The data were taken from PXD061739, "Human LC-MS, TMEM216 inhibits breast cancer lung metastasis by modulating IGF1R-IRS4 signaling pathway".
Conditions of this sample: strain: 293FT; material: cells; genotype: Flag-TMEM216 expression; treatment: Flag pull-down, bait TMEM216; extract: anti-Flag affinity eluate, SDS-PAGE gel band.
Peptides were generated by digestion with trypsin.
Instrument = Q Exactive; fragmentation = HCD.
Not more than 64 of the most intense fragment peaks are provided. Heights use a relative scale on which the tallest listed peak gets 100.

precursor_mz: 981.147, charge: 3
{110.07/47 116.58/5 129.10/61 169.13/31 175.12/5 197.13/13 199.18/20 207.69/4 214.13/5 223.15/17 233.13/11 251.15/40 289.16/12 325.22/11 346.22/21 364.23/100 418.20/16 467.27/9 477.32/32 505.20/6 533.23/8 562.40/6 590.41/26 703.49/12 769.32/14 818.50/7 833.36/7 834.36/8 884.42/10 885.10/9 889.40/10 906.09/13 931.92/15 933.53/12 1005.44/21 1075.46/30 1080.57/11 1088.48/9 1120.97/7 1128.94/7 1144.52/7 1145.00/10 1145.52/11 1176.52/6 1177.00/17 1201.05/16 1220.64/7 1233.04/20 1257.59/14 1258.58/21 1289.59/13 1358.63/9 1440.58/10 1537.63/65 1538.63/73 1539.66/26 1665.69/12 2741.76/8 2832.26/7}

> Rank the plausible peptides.
* LLHLLLDDM(ox)PVKPYSDGEGGIEDENR, confident

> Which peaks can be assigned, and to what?
110.07 [Imm-H]; 169.13 [PV-CO internal]; 175.12 [y1]; 197.13 [PV internal]; 199.18 [a2]; 223.15 [LH-CO internal]; 251.15 [LH internal]; 289.16 [y2]; 325.22 [PVK internal]; 346.22 [b3-H2O]; 364.23 [b3]; 418.20 [y3]; 467.27 [b8++]; 477.32 [b4]; 533.23 [y4]; 562.40 [a5]; 590.41 [b5]; 703.49 [b6]; 769.32 [y14++]; 818.50 [b7]; 833.36 [y15++]; 889.40 [y8]; 933.53 [b8]; 1075.46 [y10]; 1080.57 [b9]; 1144.52 [y21-CH4SO++]; 1176.52 [y21++]; 1201.05 [y22-CH4SO++]; 1233.04 [y22++]; 1257.59 [y23-CH4SO++]; 1289.59 [y23++]; 1440.58 [y13]; 1537.63 [y14]; 1538.63 [y14 iso1]

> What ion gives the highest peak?
m/z 364.23 corresponds to b3, i.e. the first 3 residues (LLH), charge 1+.

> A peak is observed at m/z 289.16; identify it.
The peak at m/z 289.16 is assigned to y2, which represents the last 2 residues (NR), charge 1+.